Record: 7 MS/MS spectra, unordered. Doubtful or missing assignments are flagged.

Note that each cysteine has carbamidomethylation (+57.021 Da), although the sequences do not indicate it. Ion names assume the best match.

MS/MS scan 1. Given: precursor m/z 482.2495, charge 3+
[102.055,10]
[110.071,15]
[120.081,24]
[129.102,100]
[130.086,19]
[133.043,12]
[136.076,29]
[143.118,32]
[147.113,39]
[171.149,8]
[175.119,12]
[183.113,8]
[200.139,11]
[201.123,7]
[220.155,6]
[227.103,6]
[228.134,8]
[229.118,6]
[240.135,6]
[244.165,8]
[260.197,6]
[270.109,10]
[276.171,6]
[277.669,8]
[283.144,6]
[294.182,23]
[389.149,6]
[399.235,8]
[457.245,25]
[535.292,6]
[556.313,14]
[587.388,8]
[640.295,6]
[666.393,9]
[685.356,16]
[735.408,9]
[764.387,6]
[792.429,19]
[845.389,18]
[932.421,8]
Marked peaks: nothing assigned
Putative peptide: unknown

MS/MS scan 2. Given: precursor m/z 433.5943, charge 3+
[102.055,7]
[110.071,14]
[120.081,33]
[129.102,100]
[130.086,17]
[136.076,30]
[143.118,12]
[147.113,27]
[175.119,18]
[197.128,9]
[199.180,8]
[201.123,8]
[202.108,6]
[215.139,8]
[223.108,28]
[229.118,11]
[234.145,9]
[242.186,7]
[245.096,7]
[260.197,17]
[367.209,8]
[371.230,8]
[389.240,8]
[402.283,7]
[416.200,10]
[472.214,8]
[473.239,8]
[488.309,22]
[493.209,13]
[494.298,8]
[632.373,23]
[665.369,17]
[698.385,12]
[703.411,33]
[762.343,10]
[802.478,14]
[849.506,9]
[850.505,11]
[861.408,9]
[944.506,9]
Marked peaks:
* 147.113 = y1
* 260.197 = y2
* 389.240 = y3
* 488.309 = y4
* 944.506 = y8
* 698.385 = b6
* 129.102 = y1-H2O
* 130.086 = y1-NH3
* 242.186 = y2-H2O
* 371.230 = y3-H2O
* 199.180 = a2
* 472.214 = int. KNNN(+0.98)
* 102.055 = imm E
Putative peptide: ILKNNN(+0.98)IVELK (confidence 40%); or ILKNN(+0.98)NIVELK (confidence 30%); or ILKN(+0.98)NNIVELK (confidence 25%)
The fragments leave the site open.

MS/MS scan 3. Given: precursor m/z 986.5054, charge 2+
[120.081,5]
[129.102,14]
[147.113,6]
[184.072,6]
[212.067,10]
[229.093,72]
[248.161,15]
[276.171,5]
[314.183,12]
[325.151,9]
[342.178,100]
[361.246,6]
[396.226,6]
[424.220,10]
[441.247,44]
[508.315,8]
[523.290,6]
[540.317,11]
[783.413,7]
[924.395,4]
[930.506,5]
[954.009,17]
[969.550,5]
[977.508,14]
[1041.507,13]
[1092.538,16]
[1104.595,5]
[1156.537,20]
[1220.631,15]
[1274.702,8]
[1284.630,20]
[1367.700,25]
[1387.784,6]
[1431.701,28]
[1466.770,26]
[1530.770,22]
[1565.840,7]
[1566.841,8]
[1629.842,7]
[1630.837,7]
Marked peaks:
* 147.113 = y1
* 248.161 = y2
* 361.246 = y3
* 508.315 = y4
* 783.413 = y7
* 1041.507 = y10
* 1156.537 = y11
* 1284.630 = y12
* 1431.701 = y13
* 1530.770 = y14
* 1629.842 = y15
* 229.093 = b2
* 342.178 = b3
* 441.247 = b4
* 540.317 = b5
* 930.506 = b8
* 129.102 = y1-H2O
* 977.508 = y10-CH4SO
* 1092.538 = y11-CH4SO
* 1220.631 = y12-CH4SO
* 1367.700 = y13-CH4SO
* 1466.770 = y14-CH4SO
* 1565.840 = y15-CH4SO
* 212.067 = b2-NH3
* 325.151 = b3-NH3
* 424.220 = b4-NH3
* 523.290 = b5-NH3
* 314.183 = a3
* 954.009 = parent-CH4SO++
* 276.171 = int. FK
* 120.081 = imm F
* 1566.841 = y15-CH4SO M+1
* 1630.837 = y15 M+1
Putative peptide: NNLVVFKDGSNGAM(+15.99)FLTK with an M+1 precursor (confidence 99%)
Explained intensity: 94%

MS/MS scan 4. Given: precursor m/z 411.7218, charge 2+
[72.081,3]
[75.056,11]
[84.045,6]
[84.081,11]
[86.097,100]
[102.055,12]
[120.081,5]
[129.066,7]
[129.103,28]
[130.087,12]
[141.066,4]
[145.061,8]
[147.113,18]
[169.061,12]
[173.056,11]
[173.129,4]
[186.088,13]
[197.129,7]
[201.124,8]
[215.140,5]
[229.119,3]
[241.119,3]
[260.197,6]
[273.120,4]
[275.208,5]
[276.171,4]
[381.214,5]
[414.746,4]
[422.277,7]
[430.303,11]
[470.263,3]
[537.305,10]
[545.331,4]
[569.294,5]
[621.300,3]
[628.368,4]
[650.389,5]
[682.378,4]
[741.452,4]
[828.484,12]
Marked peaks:
* 147.113 = y1
* 275.208 = y2
* 422.277 = y3
* 537.305 = y4
* 129.103 = y1-H2O
* 130.087 = y1-NH3
* 84.081 = imm K-NH3
* 86.097 = imm L/I
* 120.081 = imm F
Putative peptide: IGDN(+0.98)FKK (confidence 99%)
Explained intensity: 50%

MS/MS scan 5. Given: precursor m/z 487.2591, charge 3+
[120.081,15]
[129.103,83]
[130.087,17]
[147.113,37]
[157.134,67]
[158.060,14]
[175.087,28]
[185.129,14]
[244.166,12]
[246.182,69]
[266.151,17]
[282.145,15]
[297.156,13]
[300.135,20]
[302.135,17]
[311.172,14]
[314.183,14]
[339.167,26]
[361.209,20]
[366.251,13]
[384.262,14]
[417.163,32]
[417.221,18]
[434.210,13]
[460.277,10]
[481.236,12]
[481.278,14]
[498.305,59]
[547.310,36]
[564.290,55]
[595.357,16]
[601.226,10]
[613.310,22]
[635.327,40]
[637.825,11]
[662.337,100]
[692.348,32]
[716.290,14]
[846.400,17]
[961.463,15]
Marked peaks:
* 147.113 = y1
* 246.182 = y2
* 361.209 = y3
* 460.277 = y4
* 547.310 = y5
* 662.337 = y6
* 961.463 = y8
* 481.236 = y8++
* 637.825 = y11++
* 185.129 = b2
* 384.262 = b4
* 498.305 = b5
* 595.357 = b6
* 129.103 = y1-H2O
* 130.087 = y1-NH3
* 846.400 = y7-H2O
* 366.251 = b4-H2O
* 481.278 = b5-NH3
* 157.134 = a2
* 300.135 = int. PW(+15.99)
* 302.135 = int. DSV
* 314.183 = int. KAN
* 417.163 = int. DSVD
* 716.290 = int. PW(+15.99)DSVD
Putative peptide: ALKANPW(+15.99)DSVDVK with an M+1 precursor (confidence 99%)
Explained intensity: 68%

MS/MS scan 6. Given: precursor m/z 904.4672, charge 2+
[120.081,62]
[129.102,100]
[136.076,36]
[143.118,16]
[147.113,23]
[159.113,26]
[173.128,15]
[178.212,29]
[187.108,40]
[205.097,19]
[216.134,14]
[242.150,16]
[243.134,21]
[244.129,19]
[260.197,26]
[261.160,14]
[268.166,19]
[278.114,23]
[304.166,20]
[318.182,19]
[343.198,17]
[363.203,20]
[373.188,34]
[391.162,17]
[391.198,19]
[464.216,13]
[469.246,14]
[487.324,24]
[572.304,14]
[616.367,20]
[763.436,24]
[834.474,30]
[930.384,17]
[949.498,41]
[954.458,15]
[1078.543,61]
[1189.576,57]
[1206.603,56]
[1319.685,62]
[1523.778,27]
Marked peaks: nothing assigned
Putative peptide: unidentified

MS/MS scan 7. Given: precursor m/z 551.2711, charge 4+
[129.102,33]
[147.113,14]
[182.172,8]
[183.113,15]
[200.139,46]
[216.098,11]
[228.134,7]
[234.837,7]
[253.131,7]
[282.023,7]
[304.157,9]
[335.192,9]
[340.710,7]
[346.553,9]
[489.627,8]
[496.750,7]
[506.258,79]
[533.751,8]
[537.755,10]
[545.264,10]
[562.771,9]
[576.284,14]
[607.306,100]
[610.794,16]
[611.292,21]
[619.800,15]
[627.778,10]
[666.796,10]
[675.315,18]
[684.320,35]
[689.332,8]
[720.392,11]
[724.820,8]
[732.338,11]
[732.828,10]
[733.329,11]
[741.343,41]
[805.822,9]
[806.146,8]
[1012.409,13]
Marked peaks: nothing assigned
Putative peptide: no confident match

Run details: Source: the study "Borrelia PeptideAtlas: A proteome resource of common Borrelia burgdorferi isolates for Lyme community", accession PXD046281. Sample source (organism): Borreliella burgdorferi. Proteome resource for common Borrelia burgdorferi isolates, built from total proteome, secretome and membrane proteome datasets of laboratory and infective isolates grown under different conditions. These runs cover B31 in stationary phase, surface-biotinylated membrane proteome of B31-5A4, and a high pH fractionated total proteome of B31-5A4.